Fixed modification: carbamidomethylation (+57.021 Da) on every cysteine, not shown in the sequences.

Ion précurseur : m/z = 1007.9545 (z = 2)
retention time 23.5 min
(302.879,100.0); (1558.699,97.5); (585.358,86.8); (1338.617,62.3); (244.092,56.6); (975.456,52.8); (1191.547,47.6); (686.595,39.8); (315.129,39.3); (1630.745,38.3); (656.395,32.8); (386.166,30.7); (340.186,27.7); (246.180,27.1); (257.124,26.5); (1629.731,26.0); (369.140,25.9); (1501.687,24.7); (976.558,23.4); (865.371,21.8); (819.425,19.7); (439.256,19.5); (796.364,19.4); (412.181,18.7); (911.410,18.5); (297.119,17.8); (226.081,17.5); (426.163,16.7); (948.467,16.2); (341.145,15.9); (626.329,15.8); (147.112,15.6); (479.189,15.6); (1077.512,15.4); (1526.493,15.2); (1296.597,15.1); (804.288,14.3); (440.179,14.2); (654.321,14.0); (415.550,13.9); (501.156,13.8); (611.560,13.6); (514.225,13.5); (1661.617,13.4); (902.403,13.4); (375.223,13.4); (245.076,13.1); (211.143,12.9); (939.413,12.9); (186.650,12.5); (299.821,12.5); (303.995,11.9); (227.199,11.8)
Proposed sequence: AANEAGYFNEEM[+31.9898]APIEVK
Estimated probability: 90%
Runners-up: nothing close
Mods: dioxidation on M12
Formula: C87H131N21O32S
Calculated mass: 2013.8990 Da
Bonds covered: 14 of 17
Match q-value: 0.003
Protein: 3-ketoacyl-CoA thiolase, mitochondrial (Acaa2, Q8BWT1)
Residues: 192-209
Species: Mus musculus
Measured neutral mass: 2013.894 Da
Order not shown by the fragments: A1-N3, P14-I15
Explained peaks: y1 at 147.11 | int PI at 211.14 | int NE-H2O at 226.08 | int NE at 244.09 | y2 at 246.18 | b3 at 257.12 | int ANE-H2O at 297.12 | int ANE at 315.13 | int PIE at 340.19 | b4-NH3 at 369.14 | y3 at 375.22 | b4 at 386.17 | int PIEV at 439.26 | b5-NH3 at 440.18 | b6 at 514.23 | y5 at 585.36 | y6 at 656.40 | y7 at 819.43 | y8 at 948.47 | y9 at 1077.51 | y10 at 1191.55 | y11 at 1338.62 | y12 at 1501.69 | y13 at 1558.70 | y14 at 1629.73 | y14+i at 1630.75

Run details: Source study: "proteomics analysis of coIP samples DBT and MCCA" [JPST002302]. This one is from Mus musculus. The sample: treatment: anti-DBT antibody pull-down. The protease here was trypsin. Measured on Q Exactive (HCD).